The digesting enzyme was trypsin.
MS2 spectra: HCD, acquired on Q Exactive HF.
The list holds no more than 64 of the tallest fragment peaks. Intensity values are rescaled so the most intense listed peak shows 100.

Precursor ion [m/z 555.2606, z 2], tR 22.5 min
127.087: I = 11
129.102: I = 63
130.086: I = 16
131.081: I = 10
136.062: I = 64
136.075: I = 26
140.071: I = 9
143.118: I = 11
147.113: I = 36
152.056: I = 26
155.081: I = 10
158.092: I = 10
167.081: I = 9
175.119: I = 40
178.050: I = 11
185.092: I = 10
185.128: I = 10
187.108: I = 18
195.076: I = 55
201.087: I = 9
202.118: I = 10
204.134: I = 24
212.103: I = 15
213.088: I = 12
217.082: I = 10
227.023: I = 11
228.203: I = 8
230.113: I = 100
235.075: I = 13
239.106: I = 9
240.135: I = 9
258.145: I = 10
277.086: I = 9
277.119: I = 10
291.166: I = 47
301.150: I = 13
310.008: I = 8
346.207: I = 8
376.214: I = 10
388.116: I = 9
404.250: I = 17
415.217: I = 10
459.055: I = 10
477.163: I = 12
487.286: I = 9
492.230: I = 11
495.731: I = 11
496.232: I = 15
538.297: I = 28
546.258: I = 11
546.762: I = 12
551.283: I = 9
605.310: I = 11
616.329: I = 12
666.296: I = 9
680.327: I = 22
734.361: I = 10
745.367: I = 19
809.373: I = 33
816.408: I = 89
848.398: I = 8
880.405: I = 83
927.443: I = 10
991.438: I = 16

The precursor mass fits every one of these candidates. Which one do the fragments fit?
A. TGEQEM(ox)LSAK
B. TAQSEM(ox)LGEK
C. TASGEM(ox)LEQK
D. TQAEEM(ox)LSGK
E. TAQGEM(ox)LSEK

Best fit: D

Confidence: 99%
Peak identities:
- 129.10: y1-H2O
- 130.09: y1-NH3
- 147.11: y1
- 187.11: y2-NH3
- 202.12: a2
- 204.13: y2
- 212.10: b2-H2O
- 213.09: b2-NH3
- 230.11: b2
- 240.14: int. LSG-H2O
- 258.15: int. LSG
- 291.17: y3
- 301.15: b3
- 404.25: y4
- 477.16: int. AEEM(ox)
- 487.29: y5-CH4SO
- 495.73: y9-H2O++
- 546.26: precursor-H2O++
- 546.76: precursor-H2O++ isotope
- 551.28: y5
- 616.33: y6-CH4SO
- 680.33: y6
- 745.37: y7-CH4SO
- 809.37: y7
- 816.41: y8-CH4SO
- 880.41: y8
- 991.44: y9-NH3